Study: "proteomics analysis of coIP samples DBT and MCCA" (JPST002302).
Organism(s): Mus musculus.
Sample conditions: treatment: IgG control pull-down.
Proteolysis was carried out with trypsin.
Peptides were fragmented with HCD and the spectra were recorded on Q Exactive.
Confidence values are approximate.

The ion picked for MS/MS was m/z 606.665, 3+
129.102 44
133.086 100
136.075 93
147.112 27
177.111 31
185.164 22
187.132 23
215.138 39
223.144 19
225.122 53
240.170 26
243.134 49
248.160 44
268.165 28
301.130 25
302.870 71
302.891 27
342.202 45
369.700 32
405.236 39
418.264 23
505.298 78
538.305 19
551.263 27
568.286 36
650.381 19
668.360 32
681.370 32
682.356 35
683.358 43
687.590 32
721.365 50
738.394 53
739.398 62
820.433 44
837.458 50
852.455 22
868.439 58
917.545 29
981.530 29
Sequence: (+26)-QLYHLGVIEAYSGLTK
Chance of being right: 85%
Close rivals: none
Monoisotopic mass: 1816.9723 Da
Intensity explained: 67%
Bonds covered: 12 of 15
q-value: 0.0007
Protein's organism: Mus musculus
Neutral mass: 1816.973 Da
Assigned peaks:
129.102 44 y1-H2O
133.086 100 none
136.075 93 immonium Y
147.112 27 y1
177.111 31 none
185.164 22 none
187.132 23 none
215.138 39 int LT
223.144 19 none
225.122 53 int IE-H2O
240.170 26 a2
243.134 49 int IE
248.160 44 y2
268.165 28 b2
301.130 25 int YH
302.870 71 none
302.891 27 none
342.202 45 int VIE
369.700 32 b6 2+
405.236 39 none
418.264 23 y4
505.298 78 y5
538.305 19 none
551.263 27 b4-NH3
568.286 36 b4
650.381 19 none
668.360 32 y6
681.370 32 b5
682.356 35 none
683.358 43 none
687.590 32 none
721.365 50 b6-NH3
738.394 53 b6
739.398 62 y7
820.433 44 b7-NH3
837.458 50 b7
852.455 22 none
868.439 58 y8
917.545 29 none
981.530 29 y9